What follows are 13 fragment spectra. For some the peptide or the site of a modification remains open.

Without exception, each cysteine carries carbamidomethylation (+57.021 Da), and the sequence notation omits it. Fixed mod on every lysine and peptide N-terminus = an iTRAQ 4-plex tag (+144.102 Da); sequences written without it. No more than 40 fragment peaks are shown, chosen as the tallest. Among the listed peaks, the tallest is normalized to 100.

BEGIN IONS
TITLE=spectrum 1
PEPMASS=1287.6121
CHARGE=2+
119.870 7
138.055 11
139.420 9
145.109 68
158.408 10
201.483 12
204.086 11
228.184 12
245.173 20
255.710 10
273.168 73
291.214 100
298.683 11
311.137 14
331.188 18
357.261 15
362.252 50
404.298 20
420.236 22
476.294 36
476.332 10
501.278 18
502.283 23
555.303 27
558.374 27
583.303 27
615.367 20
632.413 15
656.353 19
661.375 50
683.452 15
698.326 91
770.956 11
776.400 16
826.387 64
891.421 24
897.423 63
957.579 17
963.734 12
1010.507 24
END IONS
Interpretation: QFYDQALQQAVMDDDANNAK via the M+1 peak
Probability correct: 98%
Not ruled out: none close
Calculated mass: 2572.2108 Da | Backbone bonds with an ion: 13 of 19
Fragment ions:
m/z 145.109: tag ion
m/z 245.173: a1
m/z 273.168: b1
m/z 291.214: y1
m/z 311.137: int. FY
m/z 362.252: y2
m/z 420.236: b2
m/z 476.294: y3
m/z 555.303: a3
m/z 583.303: b3
m/z 661.375: y5
m/z 698.326: b4
m/z 776.400: y6
m/z 826.387: b5
m/z 891.421: y7
m/z 897.423: b6
m/z 1010.507: b7

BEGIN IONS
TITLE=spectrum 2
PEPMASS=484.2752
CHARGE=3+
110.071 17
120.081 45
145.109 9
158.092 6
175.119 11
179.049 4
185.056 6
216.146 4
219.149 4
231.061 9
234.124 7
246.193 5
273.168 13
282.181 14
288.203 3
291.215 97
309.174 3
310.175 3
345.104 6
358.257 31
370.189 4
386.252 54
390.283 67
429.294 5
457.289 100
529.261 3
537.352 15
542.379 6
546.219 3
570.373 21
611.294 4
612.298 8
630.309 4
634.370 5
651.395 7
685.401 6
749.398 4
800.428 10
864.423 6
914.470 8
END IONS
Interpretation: AGIALN[+0.9840]DNFVK
Probability correct: 99%
Not ruled out: none close
Calculated mass: 1449.8071 Da | Precursor error: -2.3 ppm | Backbone bonds with an ion: 10 of 10
Fragment ions:
m/z 120.081: imm(F)
m/z 145.109: tag ion
m/z 216.146: b1
m/z 231.061: int. N[+0.9840]D
m/z 273.168: b2
m/z 291.215: y1
m/z 345.104: int. N[+0.9840]DN
m/z 358.257: a3
m/z 386.252: b3
m/z 390.283: y2
m/z 429.294: a4
m/z 457.289: b4
m/z 537.352: y3
m/z 542.379: a5
m/z 570.373: b5
m/z 634.370: y4-17
m/z 651.395: y4
m/z 685.401: b6
m/z 749.398: y5-17
m/z 800.428: b7
m/z 864.423: y6-17
m/z 914.470: b8

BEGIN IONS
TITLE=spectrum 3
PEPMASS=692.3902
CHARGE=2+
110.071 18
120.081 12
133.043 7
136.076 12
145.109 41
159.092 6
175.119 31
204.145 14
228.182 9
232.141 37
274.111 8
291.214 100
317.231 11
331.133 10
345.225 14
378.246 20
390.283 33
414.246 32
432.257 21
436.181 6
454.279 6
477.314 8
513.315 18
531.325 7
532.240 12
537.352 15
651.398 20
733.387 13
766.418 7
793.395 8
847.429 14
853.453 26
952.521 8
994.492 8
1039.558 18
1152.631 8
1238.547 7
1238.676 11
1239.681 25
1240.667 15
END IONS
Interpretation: SISVSN[+0.9840]NFVK
Probability correct: 98%
Not ruled out: none close
Calculated mass: 1382.7649 Da | Precursor error: +0.7 ppm | Backbone bonds with an ion: 9 of 9
Fragment ions:
m/z 120.081: imm(F)
m/z 145.109: tag ion
m/z 204.145: a1
m/z 232.141: b1
m/z 291.214: y1
m/z 317.231: a2
m/z 345.225: b2
m/z 390.283: y2
m/z 414.246: b3-18
m/z 432.257: b3
m/z 513.315: b4-18
m/z 531.325: b4
m/z 537.352: y3
m/z 651.398: y4
m/z 733.387: b6
m/z 766.418: y5
m/z 847.429: b7
m/z 853.453: y6
m/z 952.521: y7
m/z 994.492: b8
m/z 1039.558: y8
m/z 1152.631: y9

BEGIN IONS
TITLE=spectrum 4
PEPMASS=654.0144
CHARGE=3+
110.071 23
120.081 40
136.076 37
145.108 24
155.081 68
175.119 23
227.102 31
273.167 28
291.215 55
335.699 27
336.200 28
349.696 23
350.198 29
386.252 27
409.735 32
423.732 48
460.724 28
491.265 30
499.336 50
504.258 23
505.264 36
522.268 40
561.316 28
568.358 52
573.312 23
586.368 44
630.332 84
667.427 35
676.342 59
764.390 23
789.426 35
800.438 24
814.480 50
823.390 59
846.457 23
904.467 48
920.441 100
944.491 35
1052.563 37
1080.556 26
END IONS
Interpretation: QLLSVEPGAPGLGNCFR via the M+1 peak
Probability correct: 99%
Not ruled out: none close
Calculated mass: 1958.0166 Da | Backbone bonds with an ion: 8 of 16
Fragment ions:
m/z 120.081: imm(F)
m/z 145.108: tag ion
m/z 175.119: y1
m/z 273.167: b1
m/z 386.252: b2
m/z 460.724: y8^2
m/z 499.336: b3
m/z 568.358: b4-18
m/z 586.368: b4
m/z 667.427: b5-18
m/z 814.480: b6
m/z 823.390: y7
m/z 920.441: y8

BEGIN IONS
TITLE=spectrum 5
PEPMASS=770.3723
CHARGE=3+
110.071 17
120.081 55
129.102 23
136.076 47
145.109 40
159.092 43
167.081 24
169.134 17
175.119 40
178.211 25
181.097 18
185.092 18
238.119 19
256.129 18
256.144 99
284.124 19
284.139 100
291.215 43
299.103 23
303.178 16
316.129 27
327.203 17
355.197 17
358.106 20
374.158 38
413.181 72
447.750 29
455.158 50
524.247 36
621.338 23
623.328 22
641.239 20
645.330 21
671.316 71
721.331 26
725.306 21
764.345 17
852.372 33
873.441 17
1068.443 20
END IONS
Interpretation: M[+15.9949]PPYDEETQAIIDAAQEAR via the M+1 peak
Probability correct: 50%
Not ruled out: none close
Fragment ions:
m/z 136.076: imm(Y)
m/z 145.109: tag ion
m/z 175.119: y1
m/z 645.330: y6
m/z 764.345: b5
m/z 873.441: y8

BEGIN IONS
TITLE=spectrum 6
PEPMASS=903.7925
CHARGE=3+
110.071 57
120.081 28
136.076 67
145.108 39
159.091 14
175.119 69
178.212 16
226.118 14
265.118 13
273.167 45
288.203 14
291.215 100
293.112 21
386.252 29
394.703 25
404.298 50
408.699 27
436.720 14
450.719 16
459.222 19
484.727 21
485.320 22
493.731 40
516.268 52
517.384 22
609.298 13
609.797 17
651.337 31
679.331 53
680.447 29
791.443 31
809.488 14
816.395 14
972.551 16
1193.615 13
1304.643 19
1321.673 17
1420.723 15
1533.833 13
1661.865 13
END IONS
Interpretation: WGQYHTSVGGLGDSFYEYLLK via the M+1 peak
Probability correct: 99%
Not ruled out: none close
Calculated mass: 2707.3526 Da | Backbone bonds with an ion: 12 of 20
Fragment ions:
m/z 110.071: imm(H)
m/z 120.081: imm(F)
m/z 136.076: imm(Y)
m/z 145.108: tag ion
m/z 159.091: imm(W)
m/z 265.118: int. YE-28
m/z 291.215: y1
m/z 293.112: int. YE
m/z 404.298: y2
m/z 408.699: b5^2
m/z 459.222: b6^2
m/z 493.731: b7-18^2
m/z 516.268: b3
m/z 517.384: y3
m/z 609.298: b10^2
m/z 609.797: b10^2 13C
m/z 651.337: a4
m/z 679.331: b4
m/z 680.447: y4
m/z 809.488: y5
m/z 816.395: b5
m/z 972.551: y6
m/z 1304.643: y9-17
m/z 1321.673: y9

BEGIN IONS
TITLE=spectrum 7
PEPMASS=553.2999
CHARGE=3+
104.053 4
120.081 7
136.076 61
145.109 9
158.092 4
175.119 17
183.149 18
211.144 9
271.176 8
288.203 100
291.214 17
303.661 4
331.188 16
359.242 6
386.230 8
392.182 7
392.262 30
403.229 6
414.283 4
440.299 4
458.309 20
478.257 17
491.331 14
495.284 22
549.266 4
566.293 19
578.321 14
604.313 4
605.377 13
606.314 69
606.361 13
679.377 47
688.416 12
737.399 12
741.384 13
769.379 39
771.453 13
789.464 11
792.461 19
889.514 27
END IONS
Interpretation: WFQYPIIYDIR
Probability correct: 99%
Not ruled out: none close
Calculated mass: 1656.8786 Da | Precursor error: -0.4 ppm | Backbone bonds with an ion: 10 of 10
Fragment ions:
m/z 120.081: imm(F)
m/z 136.076: imm(Y)
m/z 145.109: tag ion
m/z 158.092: y1-17
m/z 175.119: y1
m/z 183.149: int. PI-28
m/z 211.144: int. PI
m/z 271.176: y2-17
m/z 288.203: y2
m/z 331.188: b1
m/z 392.182: int. IYD
m/z 403.229: y3
m/z 478.257: b2
m/z 549.266: y4-17
m/z 566.293: y4
m/z 578.321: a3
m/z 606.314: b3
m/z 679.377: y5
m/z 741.384: a4
m/z 769.379: b4
m/z 792.461: y6
m/z 889.514: y7

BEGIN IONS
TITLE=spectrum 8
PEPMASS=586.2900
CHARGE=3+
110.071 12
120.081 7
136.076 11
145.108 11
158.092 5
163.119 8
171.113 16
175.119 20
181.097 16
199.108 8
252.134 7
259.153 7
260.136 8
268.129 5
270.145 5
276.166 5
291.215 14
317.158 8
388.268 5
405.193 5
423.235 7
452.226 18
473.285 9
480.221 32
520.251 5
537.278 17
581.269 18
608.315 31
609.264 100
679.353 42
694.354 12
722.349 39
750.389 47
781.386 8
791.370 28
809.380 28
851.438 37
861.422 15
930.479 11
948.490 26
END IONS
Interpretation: N[+0.9840]GYELSPTAAANFTR
Probability correct: 95%
Not ruled out: none close
Calculated mass: 1755.8550 Da | Precursor error: -3.9 ppm | Backbone bonds with an ion: 14 of 14
Fragment ions:
m/z 120.081: imm(F)
m/z 136.076: imm(Y)
m/z 145.108: tag ion
m/z 158.092: y1-17
m/z 171.113: int. PT-28
m/z 175.119: y1
m/z 181.097: int. PT-18
m/z 199.108: int. PT
m/z 252.134: int. PTA-18
m/z 260.136: b1
m/z 270.145: int. PTA
m/z 276.166: y2
m/z 317.158: b2
m/z 423.235: y3
m/z 452.226: a3
m/z 480.221: b3
m/z 520.251: y4-17
m/z 537.278: y4
m/z 581.269: a4
m/z 608.315: y5
m/z 609.264: b4
m/z 679.353: y6
m/z 694.354: a5
m/z 722.349: b5
m/z 750.389: y7
m/z 781.386: a6
m/z 791.370: b6-18
m/z 809.380: b6
m/z 851.438: y8
m/z 930.479: y9-18
m/z 948.490: y9

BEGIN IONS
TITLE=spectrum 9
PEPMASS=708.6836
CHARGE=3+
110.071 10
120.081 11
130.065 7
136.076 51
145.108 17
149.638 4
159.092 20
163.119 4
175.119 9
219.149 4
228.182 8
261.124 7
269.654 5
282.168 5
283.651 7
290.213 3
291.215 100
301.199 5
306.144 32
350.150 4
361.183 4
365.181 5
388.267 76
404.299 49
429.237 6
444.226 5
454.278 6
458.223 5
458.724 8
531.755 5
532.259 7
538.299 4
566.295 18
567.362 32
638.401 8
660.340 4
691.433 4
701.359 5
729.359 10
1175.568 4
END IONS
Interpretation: HFHYWFVESQNDPK via the M+2 peak
Probability correct: 95%
Not ruled out: none close
Calculated mass: 2121.0312 Da | Backbone bonds with an ion: 8 of 13
Fragment ions:
m/z 110.071: imm(H)
m/z 120.081: imm(F)
m/z 136.076: imm(Y)
m/z 145.108: tag ion
m/z 159.092: imm(W)
m/z 282.168: b1
m/z 283.651: b3^2
m/z 291.215: y1
m/z 350.150: int. YW
m/z 365.181: b4^2
m/z 388.267: y2
m/z 429.237: b2
m/z 458.223: b5^2
m/z 458.724: b5^2 13C
m/z 531.755: b6^2
m/z 532.259: b6^2 13C
m/z 538.299: a3
m/z 566.295: b3
m/z 701.359: a4
m/z 729.359: b4

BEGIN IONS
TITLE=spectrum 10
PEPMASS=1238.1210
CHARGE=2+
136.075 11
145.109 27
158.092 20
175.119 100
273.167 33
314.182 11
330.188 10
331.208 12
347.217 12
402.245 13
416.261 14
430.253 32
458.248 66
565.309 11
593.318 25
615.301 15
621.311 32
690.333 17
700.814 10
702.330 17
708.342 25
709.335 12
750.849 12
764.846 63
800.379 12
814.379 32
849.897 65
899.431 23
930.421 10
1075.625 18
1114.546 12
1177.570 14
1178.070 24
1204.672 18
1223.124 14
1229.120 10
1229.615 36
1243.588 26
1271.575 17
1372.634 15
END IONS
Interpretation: QGQYSPMAIEEQVAVIYAGVR with a sodium ion in place of a proton (+21.982 Da); the site is not settled
Probability correct: 90%
Not ruled out: none close
Fragment ions:
m/z 136.075: imm(Y)
m/z 145.109: tag ion
m/z 158.092: y1-17
m/z 175.119: y1
m/z 273.167: b1
m/z 314.182: y3-17
m/z 330.188: b2
m/z 331.208: y3
m/z 402.245: y4
m/z 430.253: a3
m/z 458.248: b3
m/z 565.309: y5
m/z 593.318: a4
m/z 621.311: b4
m/z 690.333: b5-18
m/z 708.342: b5
m/z 1075.625: y10
m/z 1204.672: y11
m/z 1229.120: precursor-18^2
m/z 1229.615: precursor-17^2
m/z 1243.588: a10
m/z 1271.575: b10

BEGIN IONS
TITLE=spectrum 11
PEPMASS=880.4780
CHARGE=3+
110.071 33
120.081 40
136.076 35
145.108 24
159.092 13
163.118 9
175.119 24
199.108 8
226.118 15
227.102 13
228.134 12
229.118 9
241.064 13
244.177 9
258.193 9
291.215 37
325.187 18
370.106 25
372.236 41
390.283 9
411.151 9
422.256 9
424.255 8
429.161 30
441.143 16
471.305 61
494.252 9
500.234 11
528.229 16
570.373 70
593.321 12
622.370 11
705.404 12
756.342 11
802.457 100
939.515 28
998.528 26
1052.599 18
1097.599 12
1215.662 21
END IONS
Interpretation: VQVVPESDVVEVYLHPGAVVFGR
Probability correct: 99%
Not ruled out: none close
Calculated mass: 2638.4241 Da | Precursor error: -4.5 ppm | Backbone bonds with an ion: 12 of 22
Fragment ions:
m/z 110.071: imm(H)
m/z 120.081: imm(F)
m/z 136.076: imm(Y)
m/z 145.108: tag ion
m/z 175.119: y1
m/z 199.108: int. PE-28
m/z 226.118: int. PGA
m/z 227.102: int. PE
m/z 228.134: int. QV
m/z 229.118: int. VE
m/z 244.177: b1
m/z 325.187: int. PGAV
m/z 372.236: b2
m/z 424.255: int. QVVP
m/z 429.161: int. PESD
m/z 471.305: b3
m/z 528.229: int. PESDV
m/z 570.373: b4
m/z 705.404: y7
m/z 802.457: y8
m/z 939.515: y9
m/z 998.528: b8
m/z 1052.599: y10
m/z 1097.599: b9
m/z 1215.662: y11

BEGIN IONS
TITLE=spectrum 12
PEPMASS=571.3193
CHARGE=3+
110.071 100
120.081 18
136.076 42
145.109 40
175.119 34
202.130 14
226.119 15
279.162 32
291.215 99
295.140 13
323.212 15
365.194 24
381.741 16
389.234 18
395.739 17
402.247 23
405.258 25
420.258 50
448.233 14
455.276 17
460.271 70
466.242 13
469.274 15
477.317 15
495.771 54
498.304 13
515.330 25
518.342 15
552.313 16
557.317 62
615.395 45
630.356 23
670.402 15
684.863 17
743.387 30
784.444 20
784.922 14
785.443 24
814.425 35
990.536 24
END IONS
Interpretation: MLAPEGALNIHEK via the M+1 peak
Probability correct: 99%
Not ruled out: none close
Calculated mass: 1709.9378 Da | Backbone bonds with an ion: 9 of 12
Fragment ions:
m/z 110.071: imm(H)
m/z 145.109: tag ion
m/z 279.162: y3^2
m/z 291.215: y1
m/z 365.194: int. NIH
m/z 389.234: b2
m/z 402.247: y2-18
m/z 420.258: y2
m/z 460.271: b3
m/z 670.402: y4
m/z 743.387: b6
m/z 784.444: y5
m/z 785.443: y5 13C
m/z 814.425: b7

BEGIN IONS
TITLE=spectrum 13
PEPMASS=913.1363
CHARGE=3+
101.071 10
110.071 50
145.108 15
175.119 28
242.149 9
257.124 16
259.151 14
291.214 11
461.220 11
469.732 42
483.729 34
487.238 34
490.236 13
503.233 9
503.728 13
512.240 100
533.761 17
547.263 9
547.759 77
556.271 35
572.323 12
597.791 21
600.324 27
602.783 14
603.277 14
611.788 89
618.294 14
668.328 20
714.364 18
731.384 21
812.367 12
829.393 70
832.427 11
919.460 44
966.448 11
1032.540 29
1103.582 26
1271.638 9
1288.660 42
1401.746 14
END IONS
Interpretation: NNNINDHGAQLLGQALSTLQNSNR via the M+1 peak
Probability correct: 99%
Not ruled out: none close
Calculated mass: 2735.3821 Da | Backbone bonds with an ion: 19 of 23
Fragment ions:
m/z 101.071: imm(Q)
m/z 110.071: imm(H)
m/z 145.108: tag ion
m/z 175.119: y1
m/z 242.149: int. QL
m/z 257.124: int. GAQ
m/z 259.151: b1
m/z 483.729: b7^2
m/z 487.238: b3
m/z 490.236: y4
m/z 503.233: b8-18^2
m/z 503.728: b8-17^2
m/z 512.240: b8^2
m/z 547.759: b9^2
m/z 572.323: a4
m/z 600.324: b4
m/z 602.783: b10-18^2
m/z 603.277: b10-17^2
m/z 611.788: b10^2
m/z 618.294: y5
m/z 668.328: b11^2
m/z 714.364: b5
m/z 731.384: y6
m/z 812.367: b6-17
m/z 829.393: b6
m/z 832.427: y7
m/z 919.460: y8
m/z 966.448: b7
m/z 1032.540: y9
m/z 1103.582: y10
m/z 1271.638: y12-17
m/z 1288.660: y12
m/z 1401.746: y13

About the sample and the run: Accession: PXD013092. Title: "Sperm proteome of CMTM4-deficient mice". Origin (species): Mus musculus. The sample: material: sperm; itraq mix: Cmtm4 knockout and wild type. For digestion, trypsin was used. Spectra from Q Exactive.